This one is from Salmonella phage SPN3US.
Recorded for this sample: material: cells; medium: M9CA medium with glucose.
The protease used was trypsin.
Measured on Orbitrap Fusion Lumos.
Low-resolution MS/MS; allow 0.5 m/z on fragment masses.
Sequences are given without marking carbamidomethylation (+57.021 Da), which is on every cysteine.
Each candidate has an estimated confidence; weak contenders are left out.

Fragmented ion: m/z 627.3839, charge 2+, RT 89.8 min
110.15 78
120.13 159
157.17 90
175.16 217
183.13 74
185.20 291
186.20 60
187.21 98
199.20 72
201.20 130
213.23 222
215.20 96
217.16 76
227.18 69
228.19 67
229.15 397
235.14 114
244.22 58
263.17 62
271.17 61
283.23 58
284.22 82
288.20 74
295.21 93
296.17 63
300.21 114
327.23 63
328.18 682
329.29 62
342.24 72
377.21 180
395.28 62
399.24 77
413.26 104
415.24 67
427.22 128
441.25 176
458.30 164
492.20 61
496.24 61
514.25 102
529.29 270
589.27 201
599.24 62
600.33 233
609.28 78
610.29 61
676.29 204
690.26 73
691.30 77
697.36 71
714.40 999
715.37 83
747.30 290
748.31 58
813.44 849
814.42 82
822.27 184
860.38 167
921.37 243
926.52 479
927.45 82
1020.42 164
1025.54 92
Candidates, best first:
1. LDVLVNAAGILR (prob. 99%)
Modifications: none
Chemical formula: C56H100N16O16
Monoisotopic mass: 1252.7503 Da
Error: +2.3 ppm
Share of listed intensity explained: 53%
Backbone bonds with an ion: 9 of 11
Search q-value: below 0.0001
Observed mass: 1252.753 Da
Order taken from the database: L1-D2, G9-I10
Explained peaks:
157.17 → y1-H2O
175.16 → y1
201.20 → a2
229.15 → b2
271.17 → y2-NH3
288.20 → y2
300.21 → a3
328.18 → b3
413.26 → a4
441.25 → b4
458.30 → y4
529.29 → y5
600.33 → y6
714.40 → y7
715.37 → y7 M+1
813.44 → y8
814.42 → y8 M+1
926.52 → y9
927.45 → y9 M+1
1025.54 → y10